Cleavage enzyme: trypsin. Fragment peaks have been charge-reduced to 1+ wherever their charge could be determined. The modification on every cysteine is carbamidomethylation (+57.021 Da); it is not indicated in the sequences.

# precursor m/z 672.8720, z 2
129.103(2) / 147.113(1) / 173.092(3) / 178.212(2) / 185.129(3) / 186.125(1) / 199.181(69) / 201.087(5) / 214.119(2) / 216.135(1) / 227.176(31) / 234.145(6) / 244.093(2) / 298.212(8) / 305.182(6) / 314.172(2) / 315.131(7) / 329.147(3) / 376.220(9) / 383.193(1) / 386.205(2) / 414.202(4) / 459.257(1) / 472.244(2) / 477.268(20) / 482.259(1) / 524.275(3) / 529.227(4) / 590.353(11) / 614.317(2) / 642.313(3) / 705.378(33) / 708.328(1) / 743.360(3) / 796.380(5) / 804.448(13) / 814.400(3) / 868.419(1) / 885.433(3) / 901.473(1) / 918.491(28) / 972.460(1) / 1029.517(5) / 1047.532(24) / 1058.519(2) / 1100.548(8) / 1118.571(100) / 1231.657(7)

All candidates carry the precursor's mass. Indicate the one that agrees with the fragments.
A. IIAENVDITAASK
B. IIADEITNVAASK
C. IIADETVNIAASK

The peptide is IIAENVDITAASK (A).

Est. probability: 99%
Fragment assignments: 129.103 is y(1)-H2O, 147.113 is y(1), 173.092 is TA internal, 185.129 is IA internal, 186.125 is NV-CO internal, 199.181 is a(2), 201.087 is AE internal, 214.119 is NV internal, 216.135 is y(2)-H2O, 227.176 is b(2), 234.145 is y(2), 244.093 is EN internal, 298.212 is b(3), 305.182 is y(3), 314.172 is IAE internal, 315.131 is AEN internal, 329.147 is NVD internal, 376.220 is y(4), 414.202 is AENV internal, 459.257 is y(5)-H2O, 477.268 is y(5), 524.275 is y(10)^2, 590.353 is y(6), 705.378 is y(7), 804.448 is y(8), 918.491 is y(9), 1029.517 is y(10)-H2O, 1047.532 is y(10), 1118.571 is y(11), 1231.657 is y(12)